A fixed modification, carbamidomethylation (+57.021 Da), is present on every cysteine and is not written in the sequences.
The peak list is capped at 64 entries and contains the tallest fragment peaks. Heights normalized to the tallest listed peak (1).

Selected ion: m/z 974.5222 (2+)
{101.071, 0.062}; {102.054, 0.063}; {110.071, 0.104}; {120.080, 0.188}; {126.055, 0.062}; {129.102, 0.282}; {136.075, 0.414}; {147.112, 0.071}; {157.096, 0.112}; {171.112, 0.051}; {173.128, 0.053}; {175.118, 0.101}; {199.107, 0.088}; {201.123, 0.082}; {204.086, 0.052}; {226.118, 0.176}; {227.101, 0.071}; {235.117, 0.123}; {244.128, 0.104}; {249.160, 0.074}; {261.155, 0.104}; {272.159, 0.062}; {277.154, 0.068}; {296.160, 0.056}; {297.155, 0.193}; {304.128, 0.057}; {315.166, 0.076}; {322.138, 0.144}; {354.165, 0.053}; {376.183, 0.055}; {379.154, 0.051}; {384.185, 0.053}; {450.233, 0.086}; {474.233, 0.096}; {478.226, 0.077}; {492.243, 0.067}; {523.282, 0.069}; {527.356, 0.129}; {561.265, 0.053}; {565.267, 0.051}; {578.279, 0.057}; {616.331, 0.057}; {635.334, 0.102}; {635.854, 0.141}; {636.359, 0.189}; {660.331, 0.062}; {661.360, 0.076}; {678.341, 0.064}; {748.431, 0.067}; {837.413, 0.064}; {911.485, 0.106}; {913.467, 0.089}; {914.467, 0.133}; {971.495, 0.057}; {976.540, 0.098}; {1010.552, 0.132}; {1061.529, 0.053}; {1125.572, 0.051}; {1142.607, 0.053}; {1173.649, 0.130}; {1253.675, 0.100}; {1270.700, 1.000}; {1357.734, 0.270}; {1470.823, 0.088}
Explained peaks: 102.054 -> E immonium, 129.102 -> a2, 136.075 -> Y immonium, 147.112 -> y1, 157.096 -> b2, 171.112 -> int PT-CO, 173.128 -> int LS-CO, 199.107 -> int PT, 201.123 -> int LS, 226.118 -> b3-H2O, 244.128 -> b3, 249.160 -> int YL-CO, 261.155 -> y2, 277.154 -> int YL, 296.160 -> int PPT, 297.155 -> b4-H2O, 304.128 -> int SAY-H2O, 315.166 -> b4, 322.138 -> int SAY, 450.233 -> a5, 478.226 -> b5, 523.282 -> y4, 616.331 -> int PLELY, 635.334 -> int PPTPLE, 635.854 -> y11 2+, 636.359 -> y11 2+ 13C, 660.331 -> b7-H2O, 678.341 -> b7, 1173.649 -> y10, 1253.675 -> y11-NH3, 1270.700 -> y11, 1357.734 -> y12, 1470.823 -> y13
Match: GVSAYLSPPTPLELYVNK (0.99)
Chemical formula: C91H142N20O27; Calculated mass: 1947.0353 Da; Precursor mass error: -2.8 ppm; Bond coverage: 10 of 17; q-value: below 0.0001; Residues whose order the peaks leave open: G1-V2, P9-L14, Y15-V16

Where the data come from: The protein sample was treated with trypsin for digestion. Data acquired on Orbitrap Exploris 480.